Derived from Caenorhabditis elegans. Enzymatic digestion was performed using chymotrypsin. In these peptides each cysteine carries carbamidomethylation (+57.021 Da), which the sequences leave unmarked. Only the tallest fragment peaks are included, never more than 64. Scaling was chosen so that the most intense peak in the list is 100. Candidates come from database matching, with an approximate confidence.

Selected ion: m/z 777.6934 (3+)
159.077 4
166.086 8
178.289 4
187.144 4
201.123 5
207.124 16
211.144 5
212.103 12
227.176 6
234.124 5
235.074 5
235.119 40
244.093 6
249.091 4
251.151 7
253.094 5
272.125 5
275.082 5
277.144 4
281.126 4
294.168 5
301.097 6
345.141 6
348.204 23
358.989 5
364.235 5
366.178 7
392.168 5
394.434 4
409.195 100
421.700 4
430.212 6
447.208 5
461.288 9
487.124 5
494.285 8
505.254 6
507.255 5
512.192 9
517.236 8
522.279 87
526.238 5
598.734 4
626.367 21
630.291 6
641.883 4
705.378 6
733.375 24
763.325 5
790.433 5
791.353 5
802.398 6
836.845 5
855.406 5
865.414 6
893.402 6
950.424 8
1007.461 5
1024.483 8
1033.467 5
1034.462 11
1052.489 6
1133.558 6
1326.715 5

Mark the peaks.
GT internal at 159.08, y1 at 166.09, PH-28 internal at 207.12, IP internal at 211.14, PN internal at 212.10, LI internal at 227.18, M[+15.9949]S internal at 235.07, PH internal at 235.12, TM[+15.9949] internal at 249.09, HL internal at 251.15, HD internal at 253.09, NC internal at 275.08, b2-17 at 277.14, b2 at 294.17, SEQ internal at 345.14, PHL internal at 348.20, HLI internal at 364.24, HDI internal at 366.18, b3-17 at 392.17, b3 at 409.20, b7^2 at 447.21, PHLI internal at 461.29, a4 at 494.29, b4-17 at 505.25, b9-18^2 at 517.24, b4 at 522.28, b9^2 at 526.24, y5 at 626.37, a6 at 705.38, b6 at 733.38, a7 at 865.41, b7 at 893.40, b8 at 950.42, b9-18 at 1033.47, y9 at 1133.56

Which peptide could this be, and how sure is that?
RHDIPNCGTM[+15.9949]SEQYPHLIF [0.99]